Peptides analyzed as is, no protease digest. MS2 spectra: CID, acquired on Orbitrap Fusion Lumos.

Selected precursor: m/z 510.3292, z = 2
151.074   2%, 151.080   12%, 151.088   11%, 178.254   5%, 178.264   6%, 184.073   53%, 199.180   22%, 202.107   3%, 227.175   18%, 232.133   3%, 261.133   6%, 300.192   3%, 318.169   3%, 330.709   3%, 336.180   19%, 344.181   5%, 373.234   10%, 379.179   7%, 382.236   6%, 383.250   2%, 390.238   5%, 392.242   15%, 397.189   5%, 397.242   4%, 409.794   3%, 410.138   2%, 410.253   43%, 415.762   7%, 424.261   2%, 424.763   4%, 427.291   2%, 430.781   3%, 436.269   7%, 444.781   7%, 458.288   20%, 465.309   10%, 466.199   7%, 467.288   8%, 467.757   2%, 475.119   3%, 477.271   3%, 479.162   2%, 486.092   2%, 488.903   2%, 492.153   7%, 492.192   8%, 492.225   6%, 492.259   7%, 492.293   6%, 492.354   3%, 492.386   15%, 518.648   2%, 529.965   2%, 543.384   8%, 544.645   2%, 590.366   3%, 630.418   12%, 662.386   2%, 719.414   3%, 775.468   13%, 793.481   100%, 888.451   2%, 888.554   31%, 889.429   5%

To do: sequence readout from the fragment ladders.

The precursor at m/z 510.3292 with charge 2+ has a neutral mass of 1018.644 Da.

y ladder from the C-terminus, baseline water + proton = 19.018:
y? 543.384: +524.366 = a gap that this step does not resolve
y? 630.418: +87.034 = S
y? 793.481: +163.063 = Y
Subtracting the last y ion from MH+: 226.17 = maybe L/I + L/I

b series | from N-terminus | start H+ (1.007):
b2 227.175: +226.168 = maybe L/I + L/I
b3 390.238: +163.063 = Y
b4 477.271: +87.033 = S
b6 662.386: +185.115 = a gap consistent with G + K
b7 775.468: +113.082 = L/I
b8 888.554: +113.086 = L/I
Going from the last b ion to the whole peptide (MH+ minus water): 113.09 = L/I

From these steps alone: {226.168}YS{185.115}LLL. L = Leu or Ile.

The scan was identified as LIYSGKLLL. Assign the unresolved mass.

- LI: calculated 226.168, observed 226.168
- GK: calculated 185.116, observed 185.115
Total: 1018.643 Da calculated, 1018.644 Da from the precursor.

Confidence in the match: firm
Labelled peaks:
199.18	a(2)
227.18	b(2)
390.24	b(3)
397.24	y(7)^2+
436.27	b(8)-NH3^2+
444.78	b(8)^2+
477.27	b(4)
543.38	y(5)
630.42	y(6)
662.39	b(6)
775.47	b(7)
793.48	y(7)
888.55	b(8)